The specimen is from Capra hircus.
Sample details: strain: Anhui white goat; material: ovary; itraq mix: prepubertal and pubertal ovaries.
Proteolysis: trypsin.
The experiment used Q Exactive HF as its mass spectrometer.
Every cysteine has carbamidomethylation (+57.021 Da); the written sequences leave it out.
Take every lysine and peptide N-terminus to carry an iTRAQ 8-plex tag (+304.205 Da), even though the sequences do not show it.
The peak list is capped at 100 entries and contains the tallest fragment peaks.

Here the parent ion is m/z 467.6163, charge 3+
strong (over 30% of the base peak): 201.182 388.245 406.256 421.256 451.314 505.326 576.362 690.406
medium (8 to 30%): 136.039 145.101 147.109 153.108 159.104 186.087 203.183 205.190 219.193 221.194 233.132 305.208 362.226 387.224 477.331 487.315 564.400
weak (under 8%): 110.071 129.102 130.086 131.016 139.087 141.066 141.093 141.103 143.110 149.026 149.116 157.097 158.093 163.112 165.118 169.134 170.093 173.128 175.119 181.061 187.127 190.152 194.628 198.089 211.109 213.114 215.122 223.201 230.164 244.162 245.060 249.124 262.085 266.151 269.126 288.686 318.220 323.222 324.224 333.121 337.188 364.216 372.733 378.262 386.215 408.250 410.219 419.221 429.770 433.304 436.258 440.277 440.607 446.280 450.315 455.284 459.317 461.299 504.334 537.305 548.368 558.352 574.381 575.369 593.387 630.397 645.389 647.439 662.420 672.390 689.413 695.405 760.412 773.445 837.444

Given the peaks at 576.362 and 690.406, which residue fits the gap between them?
A difference of 114.044 is observed; it matches asparagine (N), residue mass 114.043.

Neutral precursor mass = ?
With 1.00728 as the proton mass, (m/z − 1.00728) × 3 = 1399.827 Da.

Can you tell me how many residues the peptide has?
Length: 7 residues.

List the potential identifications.
- TVANM(ox)IK - almost certain

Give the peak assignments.
305.208 → cleaved tag
333.121 → internal ANM(ox)
378.262 → a1
406.256 → b1
433.304 → y1-H2O
446.280 → prec-CH4SO³⁺
451.314 → y1
477.331 → a2
487.315 → b2-H2O
505.326 → b2
548.368 → a3
558.352 → b3-H2O
564.400 → y2
576.362 → b3
647.439 → y3-CH4SO
672.390 → b4-H2O
690.406 → b4
773.445 → b5-CH4SO
837.444 → b5

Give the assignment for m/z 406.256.
At m/z 406.256: b1, corresponding to the first residue (T), charge 1+.

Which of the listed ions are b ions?
b1, b2, b3, b4 and b5.

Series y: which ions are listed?
y1 and y2.

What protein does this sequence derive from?
S-phase kinase-associated protein 1 (A0A452EJ76), residues 122 to 128 (not unique: other genes encoding it, 2).